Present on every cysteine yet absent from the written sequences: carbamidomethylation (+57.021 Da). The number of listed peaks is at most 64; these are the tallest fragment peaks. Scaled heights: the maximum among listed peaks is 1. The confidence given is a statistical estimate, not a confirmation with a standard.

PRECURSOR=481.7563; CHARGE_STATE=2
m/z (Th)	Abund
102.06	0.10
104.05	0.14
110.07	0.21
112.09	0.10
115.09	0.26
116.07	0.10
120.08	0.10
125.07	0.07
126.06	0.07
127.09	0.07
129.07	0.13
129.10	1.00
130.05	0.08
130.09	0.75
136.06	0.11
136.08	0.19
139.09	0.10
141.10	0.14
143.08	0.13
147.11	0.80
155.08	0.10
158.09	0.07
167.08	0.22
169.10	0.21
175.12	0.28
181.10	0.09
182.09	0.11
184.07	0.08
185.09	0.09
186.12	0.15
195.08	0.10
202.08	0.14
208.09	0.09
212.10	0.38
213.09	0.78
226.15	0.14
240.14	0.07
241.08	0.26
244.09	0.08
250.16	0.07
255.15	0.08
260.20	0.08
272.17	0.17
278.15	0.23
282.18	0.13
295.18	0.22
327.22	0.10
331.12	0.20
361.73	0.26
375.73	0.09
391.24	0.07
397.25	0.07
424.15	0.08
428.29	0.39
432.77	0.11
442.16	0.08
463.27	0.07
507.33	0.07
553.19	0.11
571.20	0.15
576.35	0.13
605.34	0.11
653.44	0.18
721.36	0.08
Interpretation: AAS[+79.9663]PKPALK (99%)
Mass error: -1.8 ppm | Share of listed intensity explained: 43% | Protein: DNA ligase (NCU06481, Q7RYJ3) | Protein positions: 188-196 | Observed mass: 961.498 Da
Peaks accounted for:
147.11  y1
260.20  y2
428.29  y4
653.44  y6
327.22  y6^2+
143.08  b2
129.10  y1-H2O
130.09  y1-NH3
361.73  y7-H3PO4^2+
397.25  y8-H3PO4^2+
125.07  b2-H2O
212.10  b3-H3PO4
605.34  b7-H3PO4
115.09  a2
432.77  parent-H3PO4^2+
282.18  PAL internal
507.33  PKPAL internal

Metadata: Species sampled: Neurospora crassa. The digest was prepared with trypsin. Run on Q Exactive.